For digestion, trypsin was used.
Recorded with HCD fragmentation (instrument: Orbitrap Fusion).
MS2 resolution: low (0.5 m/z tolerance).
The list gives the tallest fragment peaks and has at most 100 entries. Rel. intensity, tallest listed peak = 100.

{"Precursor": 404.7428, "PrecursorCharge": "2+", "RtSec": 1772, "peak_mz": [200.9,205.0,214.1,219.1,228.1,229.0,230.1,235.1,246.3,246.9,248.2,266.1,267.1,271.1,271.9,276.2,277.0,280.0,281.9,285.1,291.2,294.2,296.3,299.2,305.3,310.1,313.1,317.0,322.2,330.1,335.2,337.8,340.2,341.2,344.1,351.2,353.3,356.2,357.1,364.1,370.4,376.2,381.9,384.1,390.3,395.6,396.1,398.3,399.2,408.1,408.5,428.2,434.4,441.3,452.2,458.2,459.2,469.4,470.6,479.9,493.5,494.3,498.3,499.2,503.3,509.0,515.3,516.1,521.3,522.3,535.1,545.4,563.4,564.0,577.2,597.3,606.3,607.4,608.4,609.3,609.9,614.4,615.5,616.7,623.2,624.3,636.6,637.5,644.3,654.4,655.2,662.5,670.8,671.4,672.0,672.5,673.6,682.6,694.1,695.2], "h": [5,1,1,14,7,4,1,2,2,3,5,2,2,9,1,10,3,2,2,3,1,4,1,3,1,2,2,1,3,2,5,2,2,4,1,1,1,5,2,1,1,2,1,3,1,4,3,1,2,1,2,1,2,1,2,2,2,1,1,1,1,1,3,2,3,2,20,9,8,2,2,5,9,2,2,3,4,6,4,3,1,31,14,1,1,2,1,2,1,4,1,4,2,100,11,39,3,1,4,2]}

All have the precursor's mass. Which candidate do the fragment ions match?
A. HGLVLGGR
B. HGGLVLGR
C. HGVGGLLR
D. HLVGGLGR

HGVGGLLR, option C.

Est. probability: 0.99
Matched peaks: 271.1 = y2-NH3 | 276.2 = b3-H2O | 294.2 = b3 | 498.3 = y5-NH3 | 503.3 = b6-H2O | 515.3 = y5 | 521.3 = b6 | 522.3 = b6 isotope | 614.4 = y6 | 615.5 = y6 isotope | 654.4 = y7-NH3 | 655.2 = y7-NH3 isotope | 671.4 = y7